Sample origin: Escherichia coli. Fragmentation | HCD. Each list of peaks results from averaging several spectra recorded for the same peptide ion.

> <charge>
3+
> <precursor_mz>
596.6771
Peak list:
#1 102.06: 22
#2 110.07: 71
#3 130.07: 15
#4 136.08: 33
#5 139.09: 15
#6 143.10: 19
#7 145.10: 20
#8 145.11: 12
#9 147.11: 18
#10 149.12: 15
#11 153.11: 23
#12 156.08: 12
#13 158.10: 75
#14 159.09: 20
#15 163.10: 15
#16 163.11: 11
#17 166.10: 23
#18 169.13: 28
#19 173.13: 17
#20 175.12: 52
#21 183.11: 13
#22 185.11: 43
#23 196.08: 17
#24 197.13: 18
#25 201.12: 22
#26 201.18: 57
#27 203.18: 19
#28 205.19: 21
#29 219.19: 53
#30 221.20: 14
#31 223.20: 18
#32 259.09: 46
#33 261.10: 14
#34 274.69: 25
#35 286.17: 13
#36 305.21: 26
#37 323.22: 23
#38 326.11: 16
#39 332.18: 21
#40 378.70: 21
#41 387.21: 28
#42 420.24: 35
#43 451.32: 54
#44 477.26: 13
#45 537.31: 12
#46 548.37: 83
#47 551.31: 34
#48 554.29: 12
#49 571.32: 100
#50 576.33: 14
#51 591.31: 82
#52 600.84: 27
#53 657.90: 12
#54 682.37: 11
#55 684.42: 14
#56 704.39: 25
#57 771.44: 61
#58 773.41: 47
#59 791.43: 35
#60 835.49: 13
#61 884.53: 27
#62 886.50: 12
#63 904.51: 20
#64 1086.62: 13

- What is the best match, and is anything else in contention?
  [+304.2054]-DGNISLLSLPVAER
P(correct): 0.99

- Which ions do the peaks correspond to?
    102.06 immonium E
  175.12 y1
  286.17 y5++
  305.21 whole tag
  420.24 b1
  477.26 b2
  554.29 y5-NH3
  571.32 y5
  591.31 b3
  684.42 y6
  704.39 b4
  771.44 y7
  773.41 b5-H2O
  791.43 b5
  884.53 y8
  886.50 b6-H2O
  904.51 b6
  1086.62 b8-H2O

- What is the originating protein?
  DNA mismatch repair protein MutL (mutL, P23367), residues 452 to 465.